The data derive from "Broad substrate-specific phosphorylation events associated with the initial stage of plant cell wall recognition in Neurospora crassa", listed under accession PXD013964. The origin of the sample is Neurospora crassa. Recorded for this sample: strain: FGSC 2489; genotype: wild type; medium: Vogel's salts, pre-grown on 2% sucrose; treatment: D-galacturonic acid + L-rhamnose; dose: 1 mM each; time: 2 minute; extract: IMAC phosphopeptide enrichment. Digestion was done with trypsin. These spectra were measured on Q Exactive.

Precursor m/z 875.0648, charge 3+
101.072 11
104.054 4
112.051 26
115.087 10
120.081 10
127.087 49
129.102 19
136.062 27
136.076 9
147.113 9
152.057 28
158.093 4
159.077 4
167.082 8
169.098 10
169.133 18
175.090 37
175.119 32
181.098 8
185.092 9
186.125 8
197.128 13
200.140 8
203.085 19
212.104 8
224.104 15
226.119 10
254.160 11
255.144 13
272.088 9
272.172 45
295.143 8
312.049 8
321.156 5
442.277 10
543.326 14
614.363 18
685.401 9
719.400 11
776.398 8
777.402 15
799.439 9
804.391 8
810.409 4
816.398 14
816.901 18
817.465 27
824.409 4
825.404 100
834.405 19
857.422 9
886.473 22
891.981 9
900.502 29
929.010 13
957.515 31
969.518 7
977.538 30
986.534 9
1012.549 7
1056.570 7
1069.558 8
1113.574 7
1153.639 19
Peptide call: AMSDS[+79.9663]PGPS[+79.9663]PVRQPVASNAATGIPR, fair, 75% or AMS[+79.9663]DSPGPS[+79.9663]PVRQPVASNAATGIPR, speculative, 25%
Same sequence; the site is what is uncertain.
Protein match: Bromo domain-containing protein (NCU09482, Q7SC01)
Neutral mass: 2622.173 Da
Peak labels under the best match: 101.072 -> Q immonium, 104.054 -> M immonium, 158.093 -> y1-NH3+, 159.077 -> AS internal, 169.133 -> PV-CO internal, 175.090 -> a2+, 175.119 -> y1+, 197.128 -> PV internal, 203.085 -> b2+, 226.119 -> QP internal, 254.160 -> y2-H2O+, 255.144 -> y2-NH3+, 272.172 -> y2+, 442.277 -> y4+, 543.326 -> y5+, 614.363 -> y6+, 685.401 -> y7+, 719.400 -> y14++, 799.439 -> y8+, 817.465 -> y16++, 886.473 -> y9+, 900.502 -> y18-H3PO4++, 929.010 -> y19-H3PO4++, 957.515 -> y10+, 977.538 -> y20-H3PO4++, 1056.570 -> y11+, 1153.639 -> y12+